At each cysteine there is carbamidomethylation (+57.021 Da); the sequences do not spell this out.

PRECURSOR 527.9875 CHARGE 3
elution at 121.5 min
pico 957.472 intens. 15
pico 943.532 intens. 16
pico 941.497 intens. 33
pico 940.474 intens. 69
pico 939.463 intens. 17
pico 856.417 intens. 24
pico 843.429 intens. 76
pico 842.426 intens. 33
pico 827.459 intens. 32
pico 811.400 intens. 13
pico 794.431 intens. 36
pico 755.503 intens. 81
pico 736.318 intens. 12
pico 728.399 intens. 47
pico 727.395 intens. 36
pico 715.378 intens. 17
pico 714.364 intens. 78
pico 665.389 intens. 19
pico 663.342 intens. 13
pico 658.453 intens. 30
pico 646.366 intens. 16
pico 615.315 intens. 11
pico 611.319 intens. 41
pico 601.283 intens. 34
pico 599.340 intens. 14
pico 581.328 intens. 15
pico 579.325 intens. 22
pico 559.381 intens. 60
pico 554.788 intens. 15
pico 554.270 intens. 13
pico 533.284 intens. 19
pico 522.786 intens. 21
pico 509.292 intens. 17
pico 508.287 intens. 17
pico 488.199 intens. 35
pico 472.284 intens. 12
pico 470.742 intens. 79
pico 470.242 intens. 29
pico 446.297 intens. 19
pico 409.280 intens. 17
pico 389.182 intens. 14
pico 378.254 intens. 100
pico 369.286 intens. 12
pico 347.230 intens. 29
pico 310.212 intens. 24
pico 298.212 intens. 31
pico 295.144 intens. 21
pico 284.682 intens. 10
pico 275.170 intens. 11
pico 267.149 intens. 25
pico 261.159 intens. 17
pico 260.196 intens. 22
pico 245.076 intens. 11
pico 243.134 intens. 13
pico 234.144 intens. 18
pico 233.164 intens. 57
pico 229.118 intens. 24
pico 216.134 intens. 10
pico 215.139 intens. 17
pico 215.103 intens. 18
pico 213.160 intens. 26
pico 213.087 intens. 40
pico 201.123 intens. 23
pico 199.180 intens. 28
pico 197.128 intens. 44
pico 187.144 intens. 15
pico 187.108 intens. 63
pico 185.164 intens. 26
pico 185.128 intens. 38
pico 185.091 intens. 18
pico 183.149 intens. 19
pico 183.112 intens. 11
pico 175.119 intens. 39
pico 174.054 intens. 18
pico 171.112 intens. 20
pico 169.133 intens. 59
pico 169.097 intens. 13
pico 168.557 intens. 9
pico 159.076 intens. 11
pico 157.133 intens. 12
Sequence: LIKDEDIPVLVLSK (very strong, 99%)
Mods: none
Molecular formula: C73H128N16O22
Monoisotopic mass: 1580.9389 Da
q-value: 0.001
From protein: ATP-dependent Clp protease (clpC, O67325)
Residues: 37-50
Taxon: Aquifex aeolicus
Neutral mass: 1580.941 Da
Specificity: one end was not made by the enzyme
Residues whose order the peaks leave open: L1-E5, S13-K14
Annotated peaks: 378.254 y7++; 755.503 y7; 714.364 b6; 559.381 y5; 169.133 b3-H2O++; 488.199 int(KDED); 827.459 b7; 658.453 y6; 347.230 y3; 199.180 a2; 310.212 int(IPV); 446.297 y4; 234.144 y2; 409.280 int(PVLV); 215.139 y4-NH3++; 581.328 b5-H2O; 599.340 b5; 216.134 y2-H2O

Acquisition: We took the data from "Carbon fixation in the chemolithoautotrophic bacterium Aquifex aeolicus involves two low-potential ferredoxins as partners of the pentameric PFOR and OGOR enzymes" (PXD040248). Sample: Aquifex aeolicus. Experimental condition: strain: VF5; material: cells; medium: SME mineral medium with thiosulfate under H2/CO2; time: late exponential phase; extract: total protein extract (5% SDS), S-Trap digestion. The proteins had been digested by trypsin. Spectra were recorded on Q Exactive using HCD fragmentation.